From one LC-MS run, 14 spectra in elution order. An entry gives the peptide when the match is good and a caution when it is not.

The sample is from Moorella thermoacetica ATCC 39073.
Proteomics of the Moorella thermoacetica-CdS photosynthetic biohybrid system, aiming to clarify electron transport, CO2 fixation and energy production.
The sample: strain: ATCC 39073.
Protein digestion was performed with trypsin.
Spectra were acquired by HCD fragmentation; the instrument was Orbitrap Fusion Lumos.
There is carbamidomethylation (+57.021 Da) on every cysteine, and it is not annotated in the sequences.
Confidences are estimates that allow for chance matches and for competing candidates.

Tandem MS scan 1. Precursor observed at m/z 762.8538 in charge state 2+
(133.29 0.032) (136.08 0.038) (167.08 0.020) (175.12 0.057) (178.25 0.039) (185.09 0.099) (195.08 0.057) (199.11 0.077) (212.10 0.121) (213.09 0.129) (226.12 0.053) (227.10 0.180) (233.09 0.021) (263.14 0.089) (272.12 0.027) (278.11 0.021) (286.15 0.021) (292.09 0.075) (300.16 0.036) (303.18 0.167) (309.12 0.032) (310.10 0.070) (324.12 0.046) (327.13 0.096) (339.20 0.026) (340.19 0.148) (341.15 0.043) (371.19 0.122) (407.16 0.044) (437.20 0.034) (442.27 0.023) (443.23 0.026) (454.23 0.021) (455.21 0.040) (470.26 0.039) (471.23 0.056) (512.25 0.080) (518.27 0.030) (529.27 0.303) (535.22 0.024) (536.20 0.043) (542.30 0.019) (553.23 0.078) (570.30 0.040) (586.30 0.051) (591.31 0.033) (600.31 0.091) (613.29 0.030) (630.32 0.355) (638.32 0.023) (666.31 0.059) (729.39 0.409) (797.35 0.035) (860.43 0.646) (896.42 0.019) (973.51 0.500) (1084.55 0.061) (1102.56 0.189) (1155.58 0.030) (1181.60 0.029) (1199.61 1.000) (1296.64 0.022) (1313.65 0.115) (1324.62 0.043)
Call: no peptide assigned

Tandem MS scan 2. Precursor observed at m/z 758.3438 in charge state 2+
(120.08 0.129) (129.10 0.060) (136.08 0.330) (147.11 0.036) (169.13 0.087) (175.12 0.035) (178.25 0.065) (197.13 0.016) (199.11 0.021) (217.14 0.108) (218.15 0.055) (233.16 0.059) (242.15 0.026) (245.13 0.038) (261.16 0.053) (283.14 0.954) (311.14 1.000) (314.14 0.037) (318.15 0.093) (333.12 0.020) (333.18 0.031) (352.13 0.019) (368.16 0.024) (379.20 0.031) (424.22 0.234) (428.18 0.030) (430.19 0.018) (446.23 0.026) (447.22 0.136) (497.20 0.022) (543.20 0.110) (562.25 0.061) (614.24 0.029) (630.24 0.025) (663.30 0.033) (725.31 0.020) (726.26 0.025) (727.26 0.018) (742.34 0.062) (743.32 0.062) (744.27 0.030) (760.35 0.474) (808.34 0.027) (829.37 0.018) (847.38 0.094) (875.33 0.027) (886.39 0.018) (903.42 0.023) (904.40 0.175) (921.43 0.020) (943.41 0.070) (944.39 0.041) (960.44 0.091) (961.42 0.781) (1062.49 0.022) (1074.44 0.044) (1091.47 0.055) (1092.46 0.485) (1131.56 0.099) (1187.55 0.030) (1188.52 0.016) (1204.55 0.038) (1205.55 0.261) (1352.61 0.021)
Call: YFLMGGSPTDNN(+0.98)AK (very likely, 95%)
Assignments: 147.11 (y1+); 218.15 (y2+); 333.18 (y3+); 447.22 (y4+); 562.25 (y5+); 663.30 (y6+); 760.35 (y7+); 847.38 (y8+); 904.40 (y9+); 961.42 (y10+); 1092.46 (y11+); 1205.55 (y12+); 1352.61 (y13+); 311.14 (b2+); 424.22 (b3+); 129.10 (y1-H2O+); 430.19 (y4-NH3+); 742.34 (y7-H2O+); 743.32 (y7-NH3+); 829.37 (y8-H2O+); 886.39 (y9-H2O+); 943.41 (y10-H2O+); 1074.44 (y11-H2O+); 1188.52 (y12-NH3+); 283.14 (a2+); 199.11 (int(PT)); 217.14 (int(LM-CO)); 233.16 (int(FL-CO)); 245.13 (int(LM)); 261.16 (int(FL)); 314.14 (int(PTD)); 333.12 (int(MGGS)); 428.18 (int(PTDN)); 543.20 (int(PTDNN(+0.98))); 614.24 (int(PTDNN(+0.98)A)); 120.08 (imm F); 136.08 (imm Y)

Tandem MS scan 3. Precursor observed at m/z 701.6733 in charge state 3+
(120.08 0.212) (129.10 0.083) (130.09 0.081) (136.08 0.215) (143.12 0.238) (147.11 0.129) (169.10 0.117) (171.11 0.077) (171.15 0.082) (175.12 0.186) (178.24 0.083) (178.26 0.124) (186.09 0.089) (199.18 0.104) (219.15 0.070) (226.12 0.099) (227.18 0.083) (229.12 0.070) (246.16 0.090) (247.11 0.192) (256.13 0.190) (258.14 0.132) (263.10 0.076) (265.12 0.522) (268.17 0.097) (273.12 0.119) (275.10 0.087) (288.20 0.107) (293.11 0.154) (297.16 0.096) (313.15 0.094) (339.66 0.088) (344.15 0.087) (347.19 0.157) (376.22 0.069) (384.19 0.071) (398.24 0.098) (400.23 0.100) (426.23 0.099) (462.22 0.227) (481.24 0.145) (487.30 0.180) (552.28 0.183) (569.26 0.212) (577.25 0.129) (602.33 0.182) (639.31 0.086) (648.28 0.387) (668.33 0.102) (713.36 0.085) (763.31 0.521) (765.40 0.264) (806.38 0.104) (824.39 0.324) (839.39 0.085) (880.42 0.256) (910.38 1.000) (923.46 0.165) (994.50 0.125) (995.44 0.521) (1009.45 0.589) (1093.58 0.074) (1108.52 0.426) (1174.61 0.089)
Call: GLPASPGAASGQVVFDADDAEK selected as M+1 (near certain, 99%)
Assignments: 147.11 (y1+); 347.19 (y3+); 462.22 (y4+); 577.25 (y5+); 648.28 (y6+); 763.31 (y7+); 910.38 (y8+); 1009.45 (y9+); 1108.52 (y10+); 171.11 (b2+); 268.17 (b3+); 426.23 (b5+); 994.50 (b12+); 129.10 (y1-H2O+); 130.09 (y1-NH3+); 258.14 (y2-H2O+); 143.12 (a2+); 398.24 (a5+); 169.10 (int(PA)); 186.09 (int(GQ)); 226.12 (int(PGA)); 256.13 (int(PAS)); 263.10 (int(FD)); 273.12 (int(SGQ)); 297.16 (int(PGAA)); 313.15 (int(ASPG)); 384.19 (int(PGAAS)); 481.24 (int(PASPGA)); 120.08 (imm F)

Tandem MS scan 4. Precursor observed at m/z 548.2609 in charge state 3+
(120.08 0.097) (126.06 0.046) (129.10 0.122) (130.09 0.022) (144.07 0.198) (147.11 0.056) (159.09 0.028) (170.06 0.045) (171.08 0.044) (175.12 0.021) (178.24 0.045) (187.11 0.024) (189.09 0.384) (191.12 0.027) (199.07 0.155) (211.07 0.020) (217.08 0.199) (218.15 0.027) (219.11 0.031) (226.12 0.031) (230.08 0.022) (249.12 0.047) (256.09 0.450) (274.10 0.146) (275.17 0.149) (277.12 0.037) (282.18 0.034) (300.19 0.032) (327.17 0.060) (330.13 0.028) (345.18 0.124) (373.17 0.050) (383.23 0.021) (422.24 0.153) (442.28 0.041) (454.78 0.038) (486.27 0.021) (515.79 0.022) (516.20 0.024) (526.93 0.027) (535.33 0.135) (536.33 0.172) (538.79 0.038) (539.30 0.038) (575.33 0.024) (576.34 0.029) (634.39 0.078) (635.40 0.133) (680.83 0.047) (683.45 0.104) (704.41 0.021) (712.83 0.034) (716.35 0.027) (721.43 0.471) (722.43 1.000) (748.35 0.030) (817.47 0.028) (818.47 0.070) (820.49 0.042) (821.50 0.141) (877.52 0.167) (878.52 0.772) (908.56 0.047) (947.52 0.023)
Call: unidentified

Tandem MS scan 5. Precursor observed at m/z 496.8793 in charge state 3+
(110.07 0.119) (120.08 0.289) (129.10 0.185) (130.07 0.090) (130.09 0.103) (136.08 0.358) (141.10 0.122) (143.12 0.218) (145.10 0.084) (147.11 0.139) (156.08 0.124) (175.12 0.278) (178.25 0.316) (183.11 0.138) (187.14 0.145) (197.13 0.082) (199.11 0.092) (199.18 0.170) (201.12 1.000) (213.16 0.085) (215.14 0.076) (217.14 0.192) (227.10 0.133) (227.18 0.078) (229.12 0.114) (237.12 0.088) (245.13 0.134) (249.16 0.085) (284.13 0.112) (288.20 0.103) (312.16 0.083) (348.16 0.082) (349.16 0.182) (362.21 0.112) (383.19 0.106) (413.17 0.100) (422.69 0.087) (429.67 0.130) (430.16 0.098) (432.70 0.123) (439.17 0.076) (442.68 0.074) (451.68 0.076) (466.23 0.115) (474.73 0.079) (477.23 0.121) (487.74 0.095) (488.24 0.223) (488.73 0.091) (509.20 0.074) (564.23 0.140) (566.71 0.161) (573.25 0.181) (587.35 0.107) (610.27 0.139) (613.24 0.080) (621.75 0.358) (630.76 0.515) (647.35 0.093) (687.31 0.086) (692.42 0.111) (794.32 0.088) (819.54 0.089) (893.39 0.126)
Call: DLDASDMLIDGASK and a calcium ion in place of two protons (+37.947 Da), position not fixed by the fragments (toss-up, 40%)
Assignments: 147.11 (y1+); 362.21 (y4+); 477.23 (y5+); 573.25 (y11++); 630.76 (y12++); 687.31 (y13++); 229.12 (b2+); 129.10 (y1-H2O+); 130.09 (y1-NH3+); 564.23 (y11-H2O++); 621.75 (y12-H2O++); 201.12 (a2+)

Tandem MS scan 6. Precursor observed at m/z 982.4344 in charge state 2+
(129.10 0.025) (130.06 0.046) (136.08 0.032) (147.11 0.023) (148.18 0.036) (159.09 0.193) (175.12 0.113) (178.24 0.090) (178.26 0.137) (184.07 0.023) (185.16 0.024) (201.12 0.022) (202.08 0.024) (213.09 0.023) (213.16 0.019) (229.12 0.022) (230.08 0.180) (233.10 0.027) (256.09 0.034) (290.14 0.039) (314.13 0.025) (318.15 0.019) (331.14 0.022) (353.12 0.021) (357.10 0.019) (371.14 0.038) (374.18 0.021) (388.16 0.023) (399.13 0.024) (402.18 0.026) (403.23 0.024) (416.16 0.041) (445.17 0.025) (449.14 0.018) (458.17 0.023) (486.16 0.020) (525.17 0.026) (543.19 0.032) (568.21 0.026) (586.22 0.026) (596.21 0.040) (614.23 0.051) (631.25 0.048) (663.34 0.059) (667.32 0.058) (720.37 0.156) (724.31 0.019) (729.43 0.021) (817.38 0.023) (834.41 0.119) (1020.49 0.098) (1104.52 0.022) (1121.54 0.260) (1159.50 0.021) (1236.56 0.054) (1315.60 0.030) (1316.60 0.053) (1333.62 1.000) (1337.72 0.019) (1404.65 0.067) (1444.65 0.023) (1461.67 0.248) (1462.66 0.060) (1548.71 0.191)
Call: NN(+0.98)WSGAPDTWNGPYLDR (very likely, 90%); N(+0.98)NWSGAPDTWNGPYLDR (long shot, 5%)
The doubt is over which residue is modified.
Assignments (first sequence): 175.12 (y1+); 290.14 (y2+); 403.23 (y3+); 663.34 (y5+); 720.37 (y6+); 834.41 (y7+); 1020.49 (y8+); 1121.54 (y9+); 1236.56 (y10+); 1333.62 (y11+); 667.32 (y11++); 1404.65 (y12+); 1461.67 (y13+); 1548.71 (y14+); 230.08 (b2+); 416.16 (b3+); 631.25 (b6+); 817.38 (y7-NH3+); 1104.52 (y9-NH3+); 1315.60 (y11-H2O+); 1316.60 (y11-NH3+); 1444.65 (y13-NH3+); 399.13 (b3-NH3+); 486.16 (b4-NH3+); 543.19 (b5-NH3+); 614.23 (b6-NH3+); 202.08 (a2+); 388.16 (a3+); 201.12 (int(LD-CO)); 213.09 (int(PD)); 229.12 (int(LD)); 314.13 (int(PDT)); 318.15 (int(GPY)); 331.14 (int(WSG)); 136.08 (imm Y); 159.09 (imm W)

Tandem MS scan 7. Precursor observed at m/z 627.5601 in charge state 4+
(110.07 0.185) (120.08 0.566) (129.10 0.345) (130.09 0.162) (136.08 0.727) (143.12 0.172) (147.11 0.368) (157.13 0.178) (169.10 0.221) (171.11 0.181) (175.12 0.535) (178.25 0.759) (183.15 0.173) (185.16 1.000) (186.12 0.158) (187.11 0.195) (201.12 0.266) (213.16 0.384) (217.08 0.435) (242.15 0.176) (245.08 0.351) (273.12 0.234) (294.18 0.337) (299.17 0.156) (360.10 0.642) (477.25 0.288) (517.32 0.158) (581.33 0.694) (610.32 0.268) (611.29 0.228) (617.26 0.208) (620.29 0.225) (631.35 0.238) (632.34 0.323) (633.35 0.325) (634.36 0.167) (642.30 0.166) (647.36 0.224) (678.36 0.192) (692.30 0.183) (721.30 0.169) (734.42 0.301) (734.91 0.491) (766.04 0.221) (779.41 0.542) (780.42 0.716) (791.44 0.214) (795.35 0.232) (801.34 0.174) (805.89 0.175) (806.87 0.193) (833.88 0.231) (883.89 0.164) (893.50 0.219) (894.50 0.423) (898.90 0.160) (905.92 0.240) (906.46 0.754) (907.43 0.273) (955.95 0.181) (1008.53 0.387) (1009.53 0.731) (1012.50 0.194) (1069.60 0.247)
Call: LVSGQLVDSSGTTITDSNISTVFK with a potassium ion in place of a proton (+37.956 Da); the site is not settled (toss-up, 40%)
Assignments: 147.11 (y1+); 294.18 (y2+); 581.33 (y5+); 905.92 (y17++); 213.16 (b2+); 129.10 (y1-H2O+); 130.09 (y1-NH3+); 791.44 (y7-NH3+); 185.16 (a2+); 120.08 (imm F)

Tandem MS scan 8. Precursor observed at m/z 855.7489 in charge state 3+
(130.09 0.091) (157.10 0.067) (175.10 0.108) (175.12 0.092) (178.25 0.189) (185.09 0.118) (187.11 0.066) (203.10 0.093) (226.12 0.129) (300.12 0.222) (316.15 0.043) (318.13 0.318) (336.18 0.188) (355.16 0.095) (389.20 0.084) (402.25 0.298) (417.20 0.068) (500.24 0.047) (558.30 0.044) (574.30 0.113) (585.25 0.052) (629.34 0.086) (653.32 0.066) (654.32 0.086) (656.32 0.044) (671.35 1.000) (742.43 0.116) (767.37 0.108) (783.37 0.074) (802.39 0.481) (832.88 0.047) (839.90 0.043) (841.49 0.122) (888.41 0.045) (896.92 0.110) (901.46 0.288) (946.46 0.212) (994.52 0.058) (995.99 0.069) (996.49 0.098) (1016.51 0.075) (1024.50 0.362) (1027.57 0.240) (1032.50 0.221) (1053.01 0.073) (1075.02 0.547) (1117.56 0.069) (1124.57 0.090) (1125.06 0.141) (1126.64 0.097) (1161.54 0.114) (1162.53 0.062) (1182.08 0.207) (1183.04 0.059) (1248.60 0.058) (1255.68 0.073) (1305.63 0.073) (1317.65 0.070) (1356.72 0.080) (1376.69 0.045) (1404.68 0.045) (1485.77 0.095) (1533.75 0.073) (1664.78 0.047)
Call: TTDVTGVVNLPEGVEMVMPGDNIR with a sodium ion in place of a proton (+21.982 Da) (unlocalised) (very likely, 90%)
Assignments: 175.12 (y1+); 402.25 (y3+); 574.30 (y5+); 671.35 (y6+); 336.18 (y6++); 802.39 (y7+); 901.46 (y8+); 1032.50 (y9+); 1161.54 (y10+); 1317.65 (y12+); 783.37 (y14++); 839.90 (y15++); 896.92 (y16++); 946.46 (y17++); 995.99 (y18++); 1024.50 (y19++); 1075.02 (y20++); 1124.57 (y21++); 1182.08 (y22++); 203.10 (b2+); 318.13 (b3+); 417.20 (b4+); 1248.60 (b12+); 1305.63 (b13+); 1404.68 (b14+); 1533.75 (b15+); 1664.78 (b16+); 654.32 (y6-NH3+); 888.41 (y16-NH3++); 185.09 (b2-H2O+); 300.12 (b3-H2O+); 500.24 (b5-H2O+); 656.32 (b7-H2O+); 389.20 (a4+); 157.10 (int(GV)); 316.15 (int(TDV)); 996.49 (y18++ M+1)

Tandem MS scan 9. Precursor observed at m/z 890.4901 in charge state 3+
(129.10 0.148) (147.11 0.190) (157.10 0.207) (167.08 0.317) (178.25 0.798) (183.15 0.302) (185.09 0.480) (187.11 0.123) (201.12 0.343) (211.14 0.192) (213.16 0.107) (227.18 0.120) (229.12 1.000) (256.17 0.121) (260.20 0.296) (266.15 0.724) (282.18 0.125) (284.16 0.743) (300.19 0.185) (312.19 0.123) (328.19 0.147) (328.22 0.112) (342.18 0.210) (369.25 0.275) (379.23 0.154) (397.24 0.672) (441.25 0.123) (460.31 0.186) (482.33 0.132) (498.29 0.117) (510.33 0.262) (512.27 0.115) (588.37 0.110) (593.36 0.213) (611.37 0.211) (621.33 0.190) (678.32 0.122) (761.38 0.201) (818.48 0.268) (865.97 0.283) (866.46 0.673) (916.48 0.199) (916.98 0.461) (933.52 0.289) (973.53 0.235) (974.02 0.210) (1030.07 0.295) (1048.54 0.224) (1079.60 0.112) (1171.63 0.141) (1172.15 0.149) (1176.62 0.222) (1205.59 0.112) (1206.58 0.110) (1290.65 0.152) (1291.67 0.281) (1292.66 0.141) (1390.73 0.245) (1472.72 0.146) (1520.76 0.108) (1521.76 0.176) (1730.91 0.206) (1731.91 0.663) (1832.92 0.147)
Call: IDVPSVLLTPIMVDKDN(+0.98)MVQTVIK (near certain, 98%)
Assignments: 147.11 (y1+); 260.20 (y2+); 460.31 (y4+); 588.37 (y5+); 818.48 (y7+); 933.52 (y8+); 1048.54 (y9+); 1176.62 (y10+); 1291.67 (y11+); 1390.73 (y12+); 1521.76 (y13+); 761.38 (y13++); 1731.91 (y15+); 866.46 (y15++); 1832.92 (y16+); 916.98 (y16++); 973.53 (y17++); 1030.07 (y18++); 1079.60 (y19++); 1171.63 (y21++); 229.12 (b2+); 328.19 (b3+); 512.27 (b5+); 129.10 (y1-H2O+); 916.48 (y8-NH3+); 201.12 (a2+); 300.19 (a3+); 157.10 (int(PS-CO)); 167.08 (int(PS-H2O)); 183.15 (int(PI-CO)); 185.09 (int(PS)); 187.11 (int(SV)); 211.14 (int(PI)); 213.16 (int(VL)); 227.18 (int(LL)); 266.15 (int(VPS-H2O)); 284.16 (int(VPS)); 312.19 (int(LTP)); 328.22 (int(LLT)); 342.18 (int(PIM)); 397.24 (int(PSVL)); 441.25 (int(PIMV)); 510.33 (int(PSVLL))

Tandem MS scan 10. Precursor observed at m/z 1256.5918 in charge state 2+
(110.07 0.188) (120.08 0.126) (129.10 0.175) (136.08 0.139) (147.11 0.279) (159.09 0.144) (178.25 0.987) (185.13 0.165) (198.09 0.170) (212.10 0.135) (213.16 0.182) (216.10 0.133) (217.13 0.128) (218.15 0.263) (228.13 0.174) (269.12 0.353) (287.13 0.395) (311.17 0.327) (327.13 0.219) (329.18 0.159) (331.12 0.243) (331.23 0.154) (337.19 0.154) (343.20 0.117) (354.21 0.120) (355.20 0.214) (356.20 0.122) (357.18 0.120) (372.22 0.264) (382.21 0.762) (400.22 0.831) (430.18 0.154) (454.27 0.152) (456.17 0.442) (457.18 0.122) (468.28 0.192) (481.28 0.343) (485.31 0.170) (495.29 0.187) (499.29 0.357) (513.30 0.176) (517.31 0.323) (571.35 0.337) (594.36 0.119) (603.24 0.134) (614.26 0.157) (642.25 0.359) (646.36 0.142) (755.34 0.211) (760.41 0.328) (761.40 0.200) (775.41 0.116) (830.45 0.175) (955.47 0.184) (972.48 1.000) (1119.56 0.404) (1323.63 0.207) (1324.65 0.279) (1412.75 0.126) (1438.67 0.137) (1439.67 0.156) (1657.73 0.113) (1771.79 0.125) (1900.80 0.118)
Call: IGGTALVEN(+0.98)SMDGFFPDNEWIAK (long shot, 35%)
Assignments: 147.11 (y1+); 218.15 (y2+); 331.23 (y3+); 517.31 (y4+); 646.36 (y5+); 760.41 (y6+); 972.48 (y8+); 1119.56 (y9+); 1323.63 (y11+); 1438.67 (y12+); 1900.80 (y16+); 228.13 (b3+); 329.18 (b4+); 400.22 (b5+); 513.30 (b6+); 129.10 (y1-H2O+); 311.17 (b4-H2O+); 382.21 (b5-H2O+); 495.29 (b6-H2O+); 594.36 (b7-H2O+); 372.22 (a5+); 485.31 (a6+); 185.13 (int(AL)); 198.09 (int(GGT-H2O)); 213.16 (int(LV)); 216.10 (int(GGT)); 287.13 (int(GGTA)); 327.13 (int(PDN)); 755.34 (int(PDNEWI)); 120.08 (imm F); 159.09 (imm W); 1324.65 (y11+ M+1); 1439.67 (y12+ M+1)

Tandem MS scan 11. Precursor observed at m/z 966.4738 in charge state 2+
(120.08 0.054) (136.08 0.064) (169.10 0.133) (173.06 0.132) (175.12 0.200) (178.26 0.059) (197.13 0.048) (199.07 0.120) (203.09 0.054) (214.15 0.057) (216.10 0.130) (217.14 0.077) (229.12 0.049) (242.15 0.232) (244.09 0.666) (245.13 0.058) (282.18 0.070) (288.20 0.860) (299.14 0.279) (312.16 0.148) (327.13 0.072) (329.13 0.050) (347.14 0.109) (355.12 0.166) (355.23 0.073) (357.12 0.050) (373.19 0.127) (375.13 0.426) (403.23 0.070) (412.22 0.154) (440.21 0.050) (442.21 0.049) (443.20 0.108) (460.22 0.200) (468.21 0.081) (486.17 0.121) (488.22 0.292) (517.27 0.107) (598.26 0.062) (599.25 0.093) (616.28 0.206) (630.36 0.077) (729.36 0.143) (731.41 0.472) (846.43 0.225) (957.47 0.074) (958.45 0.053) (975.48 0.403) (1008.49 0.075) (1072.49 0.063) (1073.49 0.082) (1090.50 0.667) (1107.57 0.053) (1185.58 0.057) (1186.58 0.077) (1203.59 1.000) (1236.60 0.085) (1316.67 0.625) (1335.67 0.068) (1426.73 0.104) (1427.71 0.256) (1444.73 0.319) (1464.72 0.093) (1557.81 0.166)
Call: N(+0.98)GAMLQIIDEDTLNDLR (near certain, 98%)
Assignments: 175.12 (y1+); 288.20 (y2+); 403.23 (y3+); 517.27 (y4+); 630.36 (y5+); 731.41 (y6+); 846.43 (y7+); 975.48 (y8+); 1090.50 (y9+); 1203.59 (y10+); 1316.67 (y11+); 1444.73 (y12+); 1557.81 (y13+); 173.06 (b2+); 244.09 (b3+); 375.13 (b4+); 488.22 (b5+); 616.28 (b6+); 729.36 (b7+); 957.47 (b9+); 958.45 (y8-NH3+); 1072.49 (y9-H2O+); 1185.58 (y10-H2O+); 1426.73 (y12-H2O+); 1427.71 (y12-NH3+); 357.12 (b4-H2O+); 598.26 (b6-H2O+); 599.25 (b6-NH3+); 216.10 (a3+); 347.14 (a4+); 460.22 (a5+); 203.09 (int(AM)); 214.15 (int(LQ-CO)); 217.14 (int(ML-CO)); 229.12 (int(ID)); 242.15 (int(LQ)); 245.13 (int(ML)); 355.23 (int(LQI)); 373.19 (int(MLQ)); 1073.49 (y9-H2O+ M+1); 1186.58 (y10-H2O+ M+1)

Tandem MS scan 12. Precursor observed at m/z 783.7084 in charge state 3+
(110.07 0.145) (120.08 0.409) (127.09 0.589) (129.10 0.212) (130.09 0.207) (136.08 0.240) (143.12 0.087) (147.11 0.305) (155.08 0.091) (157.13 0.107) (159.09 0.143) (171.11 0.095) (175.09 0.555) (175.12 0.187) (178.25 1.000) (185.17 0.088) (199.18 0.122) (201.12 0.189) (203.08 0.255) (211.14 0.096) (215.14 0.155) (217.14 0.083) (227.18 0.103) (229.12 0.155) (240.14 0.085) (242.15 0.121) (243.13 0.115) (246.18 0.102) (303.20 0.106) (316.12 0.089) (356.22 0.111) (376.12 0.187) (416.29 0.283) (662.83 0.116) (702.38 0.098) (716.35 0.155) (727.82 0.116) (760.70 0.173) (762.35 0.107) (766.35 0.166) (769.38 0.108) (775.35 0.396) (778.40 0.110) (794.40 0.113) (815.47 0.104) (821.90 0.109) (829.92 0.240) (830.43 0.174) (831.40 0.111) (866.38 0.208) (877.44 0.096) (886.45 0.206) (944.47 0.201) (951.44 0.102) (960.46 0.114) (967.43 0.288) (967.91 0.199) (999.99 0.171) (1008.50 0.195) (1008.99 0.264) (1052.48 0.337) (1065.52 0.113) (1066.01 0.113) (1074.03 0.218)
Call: AMMEDIAILTGGTFLSEDLGVK + a potassium ion in place of a proton (+37.956 Da) (site open) (toss-up, 40%)
Assignments: 147.11 (y1+); 246.18 (y2+); 303.20 (y3+); 416.29 (y4+); 794.40 (y15++); 829.92 (y16++); 1008.50 (y19++); 1074.03 (y20++); 716.35 (y20+++); 203.08 (b2+); 129.10 (y1-H2O+); 130.09 (y1-NH3+); 999.99 (y19-NH3++); 1065.52 (y20-NH3++); 316.12 (b3-H2O+); 175.09 (a2+); 120.08 (imm F)

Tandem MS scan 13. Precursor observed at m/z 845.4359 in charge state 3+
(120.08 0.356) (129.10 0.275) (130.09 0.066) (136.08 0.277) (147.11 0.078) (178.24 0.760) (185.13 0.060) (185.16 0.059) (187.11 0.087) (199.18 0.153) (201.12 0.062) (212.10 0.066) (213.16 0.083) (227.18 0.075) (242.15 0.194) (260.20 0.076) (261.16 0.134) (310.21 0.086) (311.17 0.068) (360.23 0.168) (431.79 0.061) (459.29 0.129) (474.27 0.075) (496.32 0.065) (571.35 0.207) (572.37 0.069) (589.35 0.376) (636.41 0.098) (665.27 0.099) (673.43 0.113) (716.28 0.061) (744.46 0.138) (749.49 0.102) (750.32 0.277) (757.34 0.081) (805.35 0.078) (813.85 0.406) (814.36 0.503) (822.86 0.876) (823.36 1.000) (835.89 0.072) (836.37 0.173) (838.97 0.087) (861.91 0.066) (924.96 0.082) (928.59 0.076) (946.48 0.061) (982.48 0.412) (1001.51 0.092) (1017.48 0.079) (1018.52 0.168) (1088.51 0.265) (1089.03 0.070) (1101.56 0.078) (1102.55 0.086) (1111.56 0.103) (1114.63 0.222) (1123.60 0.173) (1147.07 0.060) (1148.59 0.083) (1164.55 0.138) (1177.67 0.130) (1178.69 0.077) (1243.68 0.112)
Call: AAVASVAAATQLNLVLMADDPDVLK with a potassium ion in place of a proton (+37.956 Da) (unlocalised) (toss-up, 40%)
Assignments: 147.11 (y1+); 260.20 (y2+); 571.35 (y5+); 1018.52 (y19++); 1111.56 (y21++); 242.15 (b3+); 129.10 (y1-H2O+); 130.09 (y1-NH3+); 1102.55 (y21-H2O++)

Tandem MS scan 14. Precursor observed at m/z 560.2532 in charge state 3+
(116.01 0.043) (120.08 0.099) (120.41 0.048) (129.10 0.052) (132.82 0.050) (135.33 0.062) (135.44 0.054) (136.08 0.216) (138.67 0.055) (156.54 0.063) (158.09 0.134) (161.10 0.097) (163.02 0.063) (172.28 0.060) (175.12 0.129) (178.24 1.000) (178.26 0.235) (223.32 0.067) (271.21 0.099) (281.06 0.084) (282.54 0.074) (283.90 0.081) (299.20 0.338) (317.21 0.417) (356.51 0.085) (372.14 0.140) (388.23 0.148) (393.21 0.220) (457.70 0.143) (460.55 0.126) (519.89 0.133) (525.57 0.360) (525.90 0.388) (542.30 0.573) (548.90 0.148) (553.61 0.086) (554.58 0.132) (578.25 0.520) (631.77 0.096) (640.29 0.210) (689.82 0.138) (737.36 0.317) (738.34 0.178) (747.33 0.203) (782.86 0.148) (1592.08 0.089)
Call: NADVDLYISFDNVR and a potassium ion in place of a proton (+37.956 Da), position not fixed by the fragments (very likely, 90%)
Assignments: 175.12 (y1+); 388.23 (y3+); 737.36 (y6+); 640.29 (y10++); 689.82 (y11++); 747.33 (y12++); 782.86 (y13++); 158.09 (a2+); 554.58 (parent-NH3+++); 120.08 (imm F); 136.08 (imm Y)